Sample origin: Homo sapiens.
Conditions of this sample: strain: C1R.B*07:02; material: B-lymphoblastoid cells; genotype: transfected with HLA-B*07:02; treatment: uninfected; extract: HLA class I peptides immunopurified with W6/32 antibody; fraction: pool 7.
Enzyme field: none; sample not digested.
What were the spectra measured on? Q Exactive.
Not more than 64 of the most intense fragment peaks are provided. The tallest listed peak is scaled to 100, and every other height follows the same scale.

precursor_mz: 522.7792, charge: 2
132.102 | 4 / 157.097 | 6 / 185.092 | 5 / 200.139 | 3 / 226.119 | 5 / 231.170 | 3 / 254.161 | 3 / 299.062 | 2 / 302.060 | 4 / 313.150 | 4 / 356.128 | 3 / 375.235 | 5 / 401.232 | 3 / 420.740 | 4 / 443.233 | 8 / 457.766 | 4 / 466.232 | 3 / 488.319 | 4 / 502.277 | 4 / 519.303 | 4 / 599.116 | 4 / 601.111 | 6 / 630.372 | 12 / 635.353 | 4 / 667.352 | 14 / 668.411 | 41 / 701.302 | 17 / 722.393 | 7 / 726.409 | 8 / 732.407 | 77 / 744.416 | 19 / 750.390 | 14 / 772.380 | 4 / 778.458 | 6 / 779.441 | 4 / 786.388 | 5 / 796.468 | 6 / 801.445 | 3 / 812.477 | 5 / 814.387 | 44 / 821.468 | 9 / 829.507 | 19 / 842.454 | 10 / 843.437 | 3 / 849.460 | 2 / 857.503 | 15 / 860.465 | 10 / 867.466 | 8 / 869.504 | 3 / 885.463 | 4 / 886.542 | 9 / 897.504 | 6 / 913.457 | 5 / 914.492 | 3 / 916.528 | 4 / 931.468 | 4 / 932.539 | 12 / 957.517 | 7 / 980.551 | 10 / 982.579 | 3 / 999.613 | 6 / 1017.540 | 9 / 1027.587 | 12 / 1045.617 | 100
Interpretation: SPQPM(+15.99)ISRL (99%)
Mods: oxidation on M5; Chemical formula: C44H77N13O14S; Monoisotopic mass: 1043.5434 Da; Mass error: +0.5 ppm; Share of listed intensity explained: 30%; Bond coverage: 7 of 8; Precursor neutral mass: 1043.544 Da
What each peak is: 132.102 is y1; 375.235 is y3; 488.319 is y4; 635.353 is y5; 732.407 is y6; 860.465 is y7; 957.517 is y8; 185.092 is b2; 313.150 is b3; 913.457 is b8; 668.411 is y6-CH4SO; 796.468 is y7-CH4SO; 842.454 is y7-H2O; 843.437 is y7-NH3; 849.460 is b8-CH4SO; 157.097 is a2; 885.463 is a8
Probable co-eluting peptide: RPFTKNLGL, 2+, precursor 523.31. Ions: 254.161 is b2; 401.232 is b3; 502.277 is b4; 630.372 is b5; 744.416 is b6; 857.503 is b7